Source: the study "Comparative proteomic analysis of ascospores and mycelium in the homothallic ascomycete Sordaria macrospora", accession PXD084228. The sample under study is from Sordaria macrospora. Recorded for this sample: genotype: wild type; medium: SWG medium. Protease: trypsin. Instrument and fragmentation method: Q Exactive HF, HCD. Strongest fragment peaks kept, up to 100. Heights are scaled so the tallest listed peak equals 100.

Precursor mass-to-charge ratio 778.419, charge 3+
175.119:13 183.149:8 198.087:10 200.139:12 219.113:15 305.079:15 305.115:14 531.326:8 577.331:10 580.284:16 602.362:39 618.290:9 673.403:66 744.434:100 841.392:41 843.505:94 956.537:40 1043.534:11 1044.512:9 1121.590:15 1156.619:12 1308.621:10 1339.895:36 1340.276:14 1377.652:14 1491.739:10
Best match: YEVHHGVNIADAAIVAAATLAAR 90%
PTMs: none
Chemical formula: C103H165N31O31
Monoisotopic mass: 2332.2288 Da
Explained intensity: 54%
Protein: Clp R domain-containing protein (SMACR_08097, A0A8S8ZQW4)
Residues: 376-398
Precursor neutral mass: 2332.235 Da
Stretches of unproven order: Y1-D11, T19-A22
Ions assigned: y1 +R (175.119), y5 (531.326), y6 +A (602.362), y7 +A (673.403), y8 +A (744.434), y9 +V (843.505), b11^2 (618.290), b13 +AA (1377.652)